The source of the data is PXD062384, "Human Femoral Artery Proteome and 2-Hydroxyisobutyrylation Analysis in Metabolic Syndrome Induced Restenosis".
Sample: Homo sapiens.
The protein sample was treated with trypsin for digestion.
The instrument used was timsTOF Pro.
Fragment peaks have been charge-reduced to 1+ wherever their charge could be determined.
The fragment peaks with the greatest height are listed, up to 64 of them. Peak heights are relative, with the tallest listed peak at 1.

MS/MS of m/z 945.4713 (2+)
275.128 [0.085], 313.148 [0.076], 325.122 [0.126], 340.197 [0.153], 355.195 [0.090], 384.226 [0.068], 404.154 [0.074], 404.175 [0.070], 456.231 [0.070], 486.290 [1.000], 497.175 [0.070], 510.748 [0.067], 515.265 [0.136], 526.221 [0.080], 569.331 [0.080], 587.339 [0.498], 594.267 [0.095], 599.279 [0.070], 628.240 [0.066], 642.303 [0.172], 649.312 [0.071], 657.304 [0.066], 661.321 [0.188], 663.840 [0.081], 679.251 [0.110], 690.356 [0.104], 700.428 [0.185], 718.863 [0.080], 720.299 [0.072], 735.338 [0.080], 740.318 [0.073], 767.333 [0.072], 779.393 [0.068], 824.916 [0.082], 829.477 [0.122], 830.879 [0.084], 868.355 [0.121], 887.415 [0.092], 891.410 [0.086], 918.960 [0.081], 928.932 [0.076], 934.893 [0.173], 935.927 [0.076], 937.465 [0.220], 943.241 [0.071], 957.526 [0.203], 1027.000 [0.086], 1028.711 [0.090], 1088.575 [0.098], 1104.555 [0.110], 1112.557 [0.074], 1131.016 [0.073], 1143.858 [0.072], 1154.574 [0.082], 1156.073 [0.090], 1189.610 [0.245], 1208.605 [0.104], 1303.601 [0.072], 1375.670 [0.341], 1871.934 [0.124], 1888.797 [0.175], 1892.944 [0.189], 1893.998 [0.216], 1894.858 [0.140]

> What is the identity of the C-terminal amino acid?
Lysine, i.e. K.

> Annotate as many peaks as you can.
486.290 (y(4)), 587.339 (y(5) +T), 700.428 (y(6) +L), 957.526 (y(8) +EQ), 1088.575 (y(9) +M), 1189.610 (y(10) +T), 1375.670 (y(12) +GQ(deam)), 384.226 (b(4)), 515.265 (b(5) +M), 1303.601 (b(12)), 569.331 (y(5)-H2O), 830.879 (y(15)-NH3++), 887.415 (y(16)-NH3++)

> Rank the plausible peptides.
VIGNMGQ(deam)TMEQLTPELK (0.98)

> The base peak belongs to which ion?
Peak at m/z 486.290, assigned y(4): the last 4 residues (PELK), charge 1+.

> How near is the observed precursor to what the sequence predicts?
Against the calculated m/z of 945.4710, the error is +0.3 ppm.